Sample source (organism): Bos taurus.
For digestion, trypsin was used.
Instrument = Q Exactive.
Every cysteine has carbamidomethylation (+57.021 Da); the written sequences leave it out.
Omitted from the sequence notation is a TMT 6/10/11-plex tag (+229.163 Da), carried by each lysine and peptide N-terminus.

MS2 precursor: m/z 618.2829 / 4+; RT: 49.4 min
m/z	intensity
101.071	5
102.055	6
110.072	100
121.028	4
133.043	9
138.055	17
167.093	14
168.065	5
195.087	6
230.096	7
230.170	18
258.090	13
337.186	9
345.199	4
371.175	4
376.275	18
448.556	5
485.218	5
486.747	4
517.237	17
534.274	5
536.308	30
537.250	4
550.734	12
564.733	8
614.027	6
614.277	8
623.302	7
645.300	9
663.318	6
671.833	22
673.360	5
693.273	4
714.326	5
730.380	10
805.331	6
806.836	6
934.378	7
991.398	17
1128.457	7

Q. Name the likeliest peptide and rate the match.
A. DGDQCEGHPCLNQGHCK
Reliability: very strong, 99%
Not ruled out: n/a

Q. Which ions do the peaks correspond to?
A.
mz,ion
101.071,imm. Q
102.055,imm. E
110.072,imm. H
133.043,imm. C(cam)
167.093,GH-CO internal
195.087,GH internal
230.096,PC-CO internal
230.170,tag ion
258.090,PC internal
337.186,y_3++
345.199,b_1
371.175,PCL internal
376.275,y_1
485.218,PCLN internal
486.747,y_6++
517.237,b_3
536.308,y_2
564.733,b_8++
614.027,precursor-NH3++++
614.277,precursor-NH3++++ M+1
623.302,y_8++
645.300,b_4
663.318,y_9-NH3++
671.833,y_9++
673.360,y_3
693.273,b_10++
730.380,y_4
805.331,b_5
806.836,b_12++
934.378,b_6
991.398,b_7
1128.457,b_8

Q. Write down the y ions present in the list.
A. y1, y2, y3, y4, y6, y8 and y9.

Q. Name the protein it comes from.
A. Coagulation factor X (F10, P00743), residues 86 to 102 (other genes whose proteins hold it: 1).

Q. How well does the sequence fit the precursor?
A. The theoretical m/z is 618.2820, which gives an error of +1.4 ppm.

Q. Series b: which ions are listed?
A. b1, b3, b4, b5, b6, b7, b8, b10 and b12.